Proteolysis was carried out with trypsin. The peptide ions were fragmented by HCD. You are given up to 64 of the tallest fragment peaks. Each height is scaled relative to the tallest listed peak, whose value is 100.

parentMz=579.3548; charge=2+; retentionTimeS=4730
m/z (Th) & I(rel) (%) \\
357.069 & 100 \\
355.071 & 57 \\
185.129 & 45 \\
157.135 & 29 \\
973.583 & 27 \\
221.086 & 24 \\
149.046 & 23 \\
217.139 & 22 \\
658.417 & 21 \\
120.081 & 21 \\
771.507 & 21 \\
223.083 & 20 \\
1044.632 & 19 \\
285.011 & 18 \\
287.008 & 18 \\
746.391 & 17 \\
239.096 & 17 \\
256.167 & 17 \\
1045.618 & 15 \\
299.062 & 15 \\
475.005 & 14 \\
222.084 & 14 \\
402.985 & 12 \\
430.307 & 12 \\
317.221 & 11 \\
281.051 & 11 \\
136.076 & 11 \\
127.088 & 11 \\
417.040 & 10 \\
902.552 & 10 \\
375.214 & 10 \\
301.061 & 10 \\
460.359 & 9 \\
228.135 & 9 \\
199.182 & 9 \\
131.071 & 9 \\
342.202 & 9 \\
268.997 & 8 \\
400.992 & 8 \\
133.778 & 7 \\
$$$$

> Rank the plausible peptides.
IAAMIDILGIK
Est. probability: 99%

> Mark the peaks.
{"185.129": "b2", "157.135": "a2", "973.583": "y9", "658.417": "y6", "771.507": "y7", "1044.632": "y10", "256.167": "b3", "430.307": "y4", "317.221": "y3", "902.552": "y8"}

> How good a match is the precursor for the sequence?
The m/z calculates to 579.3518, so the error is +5.2 ppm.

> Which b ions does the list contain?
b2 and b3.

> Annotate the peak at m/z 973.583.
The peak at m/z 973.583 is the ion y9, which here means the last 9 residues (AMIDILGIK), charge 1+.